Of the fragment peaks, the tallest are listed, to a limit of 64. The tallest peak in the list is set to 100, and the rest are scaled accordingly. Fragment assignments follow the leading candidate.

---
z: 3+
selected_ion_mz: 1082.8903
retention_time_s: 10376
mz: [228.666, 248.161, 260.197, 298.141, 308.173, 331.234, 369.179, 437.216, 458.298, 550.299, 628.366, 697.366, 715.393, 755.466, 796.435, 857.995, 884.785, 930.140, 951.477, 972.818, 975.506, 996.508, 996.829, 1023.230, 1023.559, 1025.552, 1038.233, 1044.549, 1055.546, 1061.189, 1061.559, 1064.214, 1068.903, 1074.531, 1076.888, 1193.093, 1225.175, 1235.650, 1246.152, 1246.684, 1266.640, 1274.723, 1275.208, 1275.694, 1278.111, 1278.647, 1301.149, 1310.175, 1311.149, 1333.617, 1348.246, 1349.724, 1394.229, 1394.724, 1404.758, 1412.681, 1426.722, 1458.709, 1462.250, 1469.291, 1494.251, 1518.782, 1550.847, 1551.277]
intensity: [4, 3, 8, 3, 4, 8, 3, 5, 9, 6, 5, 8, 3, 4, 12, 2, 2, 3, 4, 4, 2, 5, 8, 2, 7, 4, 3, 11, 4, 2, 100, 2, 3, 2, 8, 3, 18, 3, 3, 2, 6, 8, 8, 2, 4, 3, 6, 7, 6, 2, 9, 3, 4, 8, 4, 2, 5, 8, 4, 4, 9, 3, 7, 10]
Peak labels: 260.197 (y2) | 331.234 (y3) | 628.366 (y6) | 715.393 (y7) | 857.995 (y16 2+) | 1044.549 (y28 3+) | 1061.559 (parent-CH4SO 3+) | 1076.888 (parent-H2O 3+) | 1193.093 (b21 2+) | 1246.684 (y12) | 1266.640 (b22 2+) | 1301.149 (b23-H2O 2+) | 1310.175 (b23 2+) | 1458.709 (b26 2+) | 1494.251 (b27 2+)
Candidate: DM[Oxidation]YVNTIGHREAERALQLGTLFSPAEALK
Reliability: 0.90
Modifications: oxidation on M2 | Molecular formula: C142H228N40O45S | Mass error: -0.4 ppm | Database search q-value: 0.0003 | Protein: Enoyl-CoA delta isomerase 1, mitochondrial (Eci1, P42125) | Protein positions: 178-206 | Taxon: Mus musculus

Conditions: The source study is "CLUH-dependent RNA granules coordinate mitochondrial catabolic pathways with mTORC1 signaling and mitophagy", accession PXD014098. The sample was prepared from Mus musculus. Conditions of this sample: material: primary hepatocytes; genotype: liver-specific Cluh knockout. Cleavage enzyme: trypsin. Instrument: Q Exactive, HCD.